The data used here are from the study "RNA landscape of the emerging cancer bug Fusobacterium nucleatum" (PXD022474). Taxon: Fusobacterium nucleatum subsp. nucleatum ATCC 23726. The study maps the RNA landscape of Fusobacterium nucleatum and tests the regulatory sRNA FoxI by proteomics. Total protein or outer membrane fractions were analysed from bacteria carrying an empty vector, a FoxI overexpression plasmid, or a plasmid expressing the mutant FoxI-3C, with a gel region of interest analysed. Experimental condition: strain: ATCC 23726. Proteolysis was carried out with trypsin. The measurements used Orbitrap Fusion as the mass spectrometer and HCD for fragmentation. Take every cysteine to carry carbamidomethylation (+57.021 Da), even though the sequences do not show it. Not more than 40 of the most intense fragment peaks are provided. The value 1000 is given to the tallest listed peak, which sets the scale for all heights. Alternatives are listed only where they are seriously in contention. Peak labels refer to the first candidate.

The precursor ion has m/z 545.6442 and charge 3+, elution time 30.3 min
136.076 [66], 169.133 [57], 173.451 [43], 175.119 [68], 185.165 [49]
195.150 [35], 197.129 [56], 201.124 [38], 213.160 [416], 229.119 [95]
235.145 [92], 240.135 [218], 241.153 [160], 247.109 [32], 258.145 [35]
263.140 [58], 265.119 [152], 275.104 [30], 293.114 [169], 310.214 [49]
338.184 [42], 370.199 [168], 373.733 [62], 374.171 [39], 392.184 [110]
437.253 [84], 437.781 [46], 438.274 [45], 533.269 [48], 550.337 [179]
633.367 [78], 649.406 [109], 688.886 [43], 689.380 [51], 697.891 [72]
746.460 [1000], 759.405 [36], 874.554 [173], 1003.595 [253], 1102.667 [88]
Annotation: 175.119 y1+ | 338.184 y2+ | 437.253 y3+ | 550.337 y4+ | 649.406 y5+ | 746.460 y6+ | 373.733 y6++ | 874.554 y7+ | 437.781 y7++ | 1003.595 y8+ | 1102.667 y9+ | 633.367 y10++ | 697.891 y11++ | 241.153 b2+ | 370.199 b3+ | 688.886 y11-H2O++ | 689.380 y11-NH3++ | 213.160 a2+ | 169.133 internal-PV-CO | 197.129 internal-PV | 201.124 internal-VE-CO | 229.119 internal-VE | 235.145 internal-YV-CO | 240.135 internal-EK-H2O | 258.145 internal-EK | 263.140 internal-YV | 265.119 internal-EY-CO | 275.104 internal-EY-H2O | 293.114 internal-EY | 310.214 internal-PVI | 374.171 internal-VEY-H2O | 392.184 internal-VEY | 136.076 immonium Y
First choice: [Acetyl]-VVEYVEKPVIVYR
Confidence: very likely, 85%
Next best: none in contention
Molecular formula: C78H123N17O21; Calculated monoisotopic mass: 1633.9079 Da; Mass error: +1.7 ppm; Share of listed intensity explained: 94%; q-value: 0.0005; Protein match: Major outer membrane protein (HMPREF0397_1003, D5RCR8); Taxon: Fusobacterium nucleatum; Neutral mass: 1633.911 Da; Residues the ladder does not order: V1-V2